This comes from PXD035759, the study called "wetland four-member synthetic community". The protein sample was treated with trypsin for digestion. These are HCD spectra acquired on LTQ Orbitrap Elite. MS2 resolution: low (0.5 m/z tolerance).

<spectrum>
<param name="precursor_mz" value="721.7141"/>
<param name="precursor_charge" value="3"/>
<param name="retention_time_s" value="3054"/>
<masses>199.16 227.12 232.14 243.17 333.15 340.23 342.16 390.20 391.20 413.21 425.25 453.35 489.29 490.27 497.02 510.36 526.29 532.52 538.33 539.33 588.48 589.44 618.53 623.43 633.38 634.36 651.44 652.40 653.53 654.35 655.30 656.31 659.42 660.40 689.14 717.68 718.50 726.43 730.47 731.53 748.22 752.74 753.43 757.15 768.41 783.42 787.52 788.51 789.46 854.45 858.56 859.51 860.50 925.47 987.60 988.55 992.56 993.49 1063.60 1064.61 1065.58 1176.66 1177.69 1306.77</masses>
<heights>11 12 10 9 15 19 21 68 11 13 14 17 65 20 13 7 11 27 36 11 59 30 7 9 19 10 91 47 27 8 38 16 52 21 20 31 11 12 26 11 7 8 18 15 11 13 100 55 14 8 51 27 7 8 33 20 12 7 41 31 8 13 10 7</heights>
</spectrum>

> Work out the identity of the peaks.
- y2, 232.14
- y3, 333.15
- y4, 390.20
- y5, 489.29
- y6, 588.48
- y7, 659.42
- y8, 730.47
- y9, 787.52
- y10, 858.56
- y11, 987.60
- y16++, 757.15
- b2, 199.16
- b4, 425.25
- b5, 538.33
- b6, 651.44
- b9, 992.56
- b10, 1063.60
- b10++, 532.52
- b11, 1176.66
- b13++, 689.14
- b14++, 717.68
- y16-H2O++, 748.22
- y19-H2O++, 925.47
- b6-H2O, 633.38
- a5, 510.36
- a6, 623.43
- y4 iso1, 391.20
- y5 iso1, 490.27
- b5 iso1, 539.33
- y6 iso1, 589.44
- b6-H2O iso1, 634.36
- b6 iso1, 652.40
- y7 iso1, 660.40
- y8 iso1, 731.53
- y11 iso1, 988.55
- b9 iso1, 993.49
- b10 iso1, 1064.61
- b11 iso1, 1177.69

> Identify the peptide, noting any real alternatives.
PTPEILPEDALEAGAAVVGTGR, very strong

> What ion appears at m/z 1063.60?
That's b10 at m/z 1063.60, in other words the first 10 residues (PTPEILPEDA), charge 1+.